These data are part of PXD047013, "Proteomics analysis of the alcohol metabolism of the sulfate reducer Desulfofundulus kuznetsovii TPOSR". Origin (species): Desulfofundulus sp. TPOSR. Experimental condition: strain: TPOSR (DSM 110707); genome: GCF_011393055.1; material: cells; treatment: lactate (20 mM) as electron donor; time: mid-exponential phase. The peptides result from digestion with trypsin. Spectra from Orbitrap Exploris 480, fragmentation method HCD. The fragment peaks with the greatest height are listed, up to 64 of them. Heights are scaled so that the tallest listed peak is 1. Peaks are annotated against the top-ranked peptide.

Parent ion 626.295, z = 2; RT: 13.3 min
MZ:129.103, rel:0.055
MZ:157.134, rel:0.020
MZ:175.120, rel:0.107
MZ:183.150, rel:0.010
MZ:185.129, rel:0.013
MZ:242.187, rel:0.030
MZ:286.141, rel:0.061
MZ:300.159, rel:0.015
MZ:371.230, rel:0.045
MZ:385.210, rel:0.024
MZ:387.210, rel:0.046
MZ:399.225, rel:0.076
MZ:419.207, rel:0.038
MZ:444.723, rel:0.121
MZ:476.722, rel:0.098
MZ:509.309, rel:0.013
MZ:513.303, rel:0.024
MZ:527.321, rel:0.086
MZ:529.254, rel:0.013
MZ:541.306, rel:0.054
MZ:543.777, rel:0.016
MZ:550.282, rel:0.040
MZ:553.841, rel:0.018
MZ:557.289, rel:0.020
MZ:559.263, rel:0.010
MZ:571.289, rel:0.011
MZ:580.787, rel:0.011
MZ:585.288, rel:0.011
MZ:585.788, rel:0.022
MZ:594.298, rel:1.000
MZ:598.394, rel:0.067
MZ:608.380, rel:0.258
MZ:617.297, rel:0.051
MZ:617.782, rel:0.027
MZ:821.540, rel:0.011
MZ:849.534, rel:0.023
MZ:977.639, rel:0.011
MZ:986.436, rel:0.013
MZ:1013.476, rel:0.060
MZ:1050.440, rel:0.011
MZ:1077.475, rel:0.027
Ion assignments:
| m/z | ion |
|---|---|
| 594.30 | p-CH4SO 2+ |
| 444.72 | y7-CH4SO 2+ |
| 175.12 | y1 |
| 476.72 | y7 2+ |
| 286.14 | b5 2+ |
| 1013.48 | b9-CH4SO |
| 617.30 | p-H2O 2+ |
| 387.21 | y6-CH4SO 2+ |
| 419.21 | y6 2+ |
| 617.78 | p-NH3 2+ |
| 1077.48 | b9 |
| 157.13 | a2 |
| 300.16 | b3 |
| 185.13 | b2 |
| 571.29 | b5 |
| 1050.44 | y8-NH3 |
Leading candidate: LADDRM(+15.99)MIDR
Certainty: 0.50
Other possibilities: LADDRMM(+15.99)IDR, 0.45
The doubt is over which residue is modified.